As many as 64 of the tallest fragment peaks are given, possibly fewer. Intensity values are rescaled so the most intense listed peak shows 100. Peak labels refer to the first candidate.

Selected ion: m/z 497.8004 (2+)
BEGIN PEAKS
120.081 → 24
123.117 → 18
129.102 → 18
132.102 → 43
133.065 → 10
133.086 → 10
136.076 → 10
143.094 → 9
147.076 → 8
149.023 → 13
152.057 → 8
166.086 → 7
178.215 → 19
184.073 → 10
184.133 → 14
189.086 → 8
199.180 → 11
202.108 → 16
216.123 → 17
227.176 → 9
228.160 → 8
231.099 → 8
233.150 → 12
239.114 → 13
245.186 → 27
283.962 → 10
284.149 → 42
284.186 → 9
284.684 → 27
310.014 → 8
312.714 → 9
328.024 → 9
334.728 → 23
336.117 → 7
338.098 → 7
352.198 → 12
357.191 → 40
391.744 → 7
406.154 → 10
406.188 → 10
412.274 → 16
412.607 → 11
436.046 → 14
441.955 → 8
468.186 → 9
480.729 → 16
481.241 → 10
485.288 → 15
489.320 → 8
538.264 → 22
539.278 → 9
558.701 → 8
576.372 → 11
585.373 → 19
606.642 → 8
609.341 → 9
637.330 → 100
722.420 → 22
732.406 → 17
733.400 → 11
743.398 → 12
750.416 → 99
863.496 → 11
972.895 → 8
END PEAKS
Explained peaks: 637.330 -> b6; 750.416 -> b7; 132.102 -> y1; 245.186 -> y2; 538.264 -> b5; 722.420 -> a7; 732.406 -> b7-18; 239.114 -> b2; 352.198 -> b3; 863.496 -> b8; 481.241 -> b4; 227.176 -> y2-18
Likeliest peptide: THLEGVLLL (confident, 99%)
Formula: C46H79N11O13; Error: +0.4 ppm; Explained intensity: 37%; Backbone bonds with an ion: 7 of 8; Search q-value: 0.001; Protein match: Maestro heat-like repeat-containing protein family member 6 (MROH6, A6NGR9); Protein positions: 338-346; Precursor neutral mass: 993.586 Da; Residues the ladder does not order: T1-H2

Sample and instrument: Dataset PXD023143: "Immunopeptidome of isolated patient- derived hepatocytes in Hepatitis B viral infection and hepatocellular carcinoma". In terms of species, the sample is from Homo sapiens. Sample conditions: extract: HLA-I bound peptides (immunoprecipitation). No protease was added before measurement. Fragmentation by HCD; spectra measured on Orbitrap Fusion Lumos.